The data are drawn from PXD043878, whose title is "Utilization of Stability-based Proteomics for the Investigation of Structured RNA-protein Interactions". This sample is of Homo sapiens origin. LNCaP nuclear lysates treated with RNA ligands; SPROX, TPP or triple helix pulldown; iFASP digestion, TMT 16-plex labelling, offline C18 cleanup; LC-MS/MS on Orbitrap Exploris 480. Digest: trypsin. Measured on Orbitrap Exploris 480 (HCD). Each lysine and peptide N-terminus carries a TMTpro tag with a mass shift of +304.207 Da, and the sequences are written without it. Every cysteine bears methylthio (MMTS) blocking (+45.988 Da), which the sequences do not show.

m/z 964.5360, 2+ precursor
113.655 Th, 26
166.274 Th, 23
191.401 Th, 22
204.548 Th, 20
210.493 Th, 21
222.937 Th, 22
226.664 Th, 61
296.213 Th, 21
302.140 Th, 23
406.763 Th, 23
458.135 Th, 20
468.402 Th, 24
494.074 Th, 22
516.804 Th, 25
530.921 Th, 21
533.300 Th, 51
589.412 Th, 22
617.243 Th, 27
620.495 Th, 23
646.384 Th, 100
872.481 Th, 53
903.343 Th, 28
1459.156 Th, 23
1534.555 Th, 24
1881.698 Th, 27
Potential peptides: {"NNIPEPVVIGIVWSS": "tentative"}
Observed mass: 1927.057 Da
Fragment assignments: b2 at 533.300, b3 at 646.384, b5 at 872.481